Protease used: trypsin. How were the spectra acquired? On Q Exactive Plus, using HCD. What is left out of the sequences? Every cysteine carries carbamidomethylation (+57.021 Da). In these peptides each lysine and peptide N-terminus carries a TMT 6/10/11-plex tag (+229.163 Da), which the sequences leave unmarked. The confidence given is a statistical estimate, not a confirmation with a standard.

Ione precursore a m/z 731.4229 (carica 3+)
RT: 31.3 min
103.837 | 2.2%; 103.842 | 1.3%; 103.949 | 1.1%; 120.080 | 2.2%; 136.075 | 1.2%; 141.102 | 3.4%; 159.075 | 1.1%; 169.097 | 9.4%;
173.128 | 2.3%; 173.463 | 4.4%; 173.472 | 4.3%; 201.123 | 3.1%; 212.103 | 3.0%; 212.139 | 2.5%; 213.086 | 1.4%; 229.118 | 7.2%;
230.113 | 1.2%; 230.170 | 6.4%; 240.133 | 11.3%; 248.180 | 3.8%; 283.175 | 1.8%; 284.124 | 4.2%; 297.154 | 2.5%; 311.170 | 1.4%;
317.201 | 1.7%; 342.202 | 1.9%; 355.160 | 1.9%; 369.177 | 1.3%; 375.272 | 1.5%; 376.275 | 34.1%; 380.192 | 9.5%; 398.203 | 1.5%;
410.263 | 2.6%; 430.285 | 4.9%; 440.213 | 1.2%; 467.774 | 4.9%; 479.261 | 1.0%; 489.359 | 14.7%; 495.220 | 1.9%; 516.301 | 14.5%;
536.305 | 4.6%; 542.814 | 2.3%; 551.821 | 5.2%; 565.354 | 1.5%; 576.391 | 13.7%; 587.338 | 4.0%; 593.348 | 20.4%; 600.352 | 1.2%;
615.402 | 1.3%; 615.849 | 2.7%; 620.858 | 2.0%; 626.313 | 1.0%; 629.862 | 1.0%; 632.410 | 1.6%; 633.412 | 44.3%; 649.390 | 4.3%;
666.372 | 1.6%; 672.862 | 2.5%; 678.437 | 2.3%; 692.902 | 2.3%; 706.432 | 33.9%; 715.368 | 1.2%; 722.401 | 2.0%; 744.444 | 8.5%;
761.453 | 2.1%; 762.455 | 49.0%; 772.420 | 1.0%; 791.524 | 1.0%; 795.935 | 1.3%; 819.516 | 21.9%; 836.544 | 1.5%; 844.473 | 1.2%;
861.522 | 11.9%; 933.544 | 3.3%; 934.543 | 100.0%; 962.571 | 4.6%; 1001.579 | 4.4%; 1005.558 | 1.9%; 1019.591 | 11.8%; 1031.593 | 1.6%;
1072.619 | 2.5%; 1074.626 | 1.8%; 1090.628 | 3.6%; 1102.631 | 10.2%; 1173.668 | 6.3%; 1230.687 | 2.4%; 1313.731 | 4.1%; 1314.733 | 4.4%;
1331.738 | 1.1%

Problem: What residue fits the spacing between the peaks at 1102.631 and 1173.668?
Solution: The gap amounts to 71.037; the matching residue is alanine (A) at residue mass 71.037.

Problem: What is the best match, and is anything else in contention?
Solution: SLYILDPAAGTVEGSIK
Posterior probability: 0.99
Could also be: none in contention

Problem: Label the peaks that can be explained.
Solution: 376.275 y1; 489.359 y2; 576.391 y3; 633.412 y4; 762.455 y5; 861.522 y6; 962.571 y7; 1019.591 y8; 1090.628 y9; 629.862 y11 2+; 317.201 b1; 430.285 b2; 593.348 b3; 706.432 b4; 819.516 b5; 934.543 b6; 1031.593 b7; 1102.631 b8; 1173.668 b9; 1230.687 b10; 1331.738 b11; 615.402 y4-H2O; 744.444 y5-H2O; 1001.579 y8-H2O; 1072.619 y9-H2O; 620.858 y11-H2O 2+; 1313.731 b11-H2O; 565.354 a3; 678.437 a4; 791.524 a5; 141.102 internal PA-CO; 159.075 internal GT; 169.097 internal PA; 173.128 internal TV-CO; 201.123 internal TV; 212.103 internal AGT-H2O; 213.086 internal DP; 229.118 internal LD; 230.113 internal AGT; 240.133 internal PAA; 284.124 internal DPA; 297.154 internal PAAG; 342.202 internal ILD; 355.160 internal DPAA; 398.203 internal PAAGT; 136.075 Y immonium; 230.170 intact tag; 1314.733 b11-H2O isotope

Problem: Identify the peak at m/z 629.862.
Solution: It is y11 2+ at m/z 629.862: the last 11 residues (PAAGTVEGSIK), charge 2+.